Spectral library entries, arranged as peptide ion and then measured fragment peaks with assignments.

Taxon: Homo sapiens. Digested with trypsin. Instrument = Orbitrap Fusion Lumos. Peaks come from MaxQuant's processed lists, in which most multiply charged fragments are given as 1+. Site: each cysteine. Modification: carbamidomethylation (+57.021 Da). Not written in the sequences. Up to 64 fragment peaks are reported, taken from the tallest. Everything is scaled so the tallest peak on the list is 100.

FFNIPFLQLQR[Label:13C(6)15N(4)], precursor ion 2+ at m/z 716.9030
115.036 (5)
120.081 (8) (F immonium)
133.086 (5)
136.076 (2)
137.117 (2)
147.987 (2)
148.011 (3)
148.016 (4)
148.023 (5)
148.036 (16)
148.042 (5)
148.048 (7)
148.055 (2)
148.061 (3)
148.079 (2)
155.127 (2)
157.134 (3)
161.038 (4)
177.112 (2)
183.149 (2)
185.128 (2) (y1)
200.139 (4)
205.131 (3)
223.142 (2)
228.098 (4)
239.162 (7)
242.159 (4)
267.063 (2)
267.149 (6) (a2)
295.144 (8) (b2)
355.243 (2)
409.188 (28) (b3)
424.257 (2)
442.276 (11)
456.271 (2) (y7++)
478.147 (24)
494.277 (4)
506.142 (8)
541.344 (4)
577.180 (3)
648.822 (3)
666.834 (4)
682.829 (4)
685.365 (3)
693.347 (2)
706.224 (2)
727.424 (10)
734.897 (17)
792.421 (2)
798.453 (2)
814.482 (2) (y6)
856.466 (15)
910.534 (2)
911.535 (100) (y7)
923.459 (5)
927.504 (37)
1001.454 (3)
1024.618 (3) (y8)
1100.530 (2)
1133.595 (9)
1138.663 (11) (y9)
1156.561 (10)
1286.592 (2)
1432.645 (10)
Posterior probability: 0.98

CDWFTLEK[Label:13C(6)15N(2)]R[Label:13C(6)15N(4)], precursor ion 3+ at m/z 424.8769
110.071 (2)
120.081 (6) (F immonium)
130.065 (2)
131.118 (2)
133.043 (3) (a1)
136.076 (3)
143.118 (2)
147.113 (2)
147.964 (2)
147.973 (1)
147.982 (3)
147.990 (3)
147.999 (3)
148.007 (3)
148.016 (7)
148.025 (8)
148.045 (8)
148.054 (6)
148.063 (3)
148.072 (3)
148.080 (2)
148.090 (2)
148.098 (2)
148.106 (1)
155.070 (2)
157.134 (2)
159.092 (5) (W immonium)
175.119 (2)
185.128 (4) (y1)
193.097 (2)
197.079 (1)
209.115 (2)
231.054 (2)
231.097 (2)
239.162 (4)
258.651 (1)
274.120 (3)
276.065 (2) (b2)
291.113 (2)
295.043 (2)
306.159 (1)
321.237 (3) (y2)
323.183 (3)
332.710 (2) (y5++)
333.192 (5) (y7+++)
407.071 (8)
442.966 (3)
443.090 (100)
450.280 (6) (y3)
461.101 (2)
490.770 (3) (y7-NH3++)
499.286 (2) (y7++)
516.229 (2)
516.294 (11)
563.364 (5) (y4)
570.362 (2)
577.314 (8)
603.372 (7)
634.353 (2)
664.412 (8) (y5)
811.480 (10) (y6)
823.479 (2)
825.527 (2)
848.507 (12)
Posterior probability: 0.99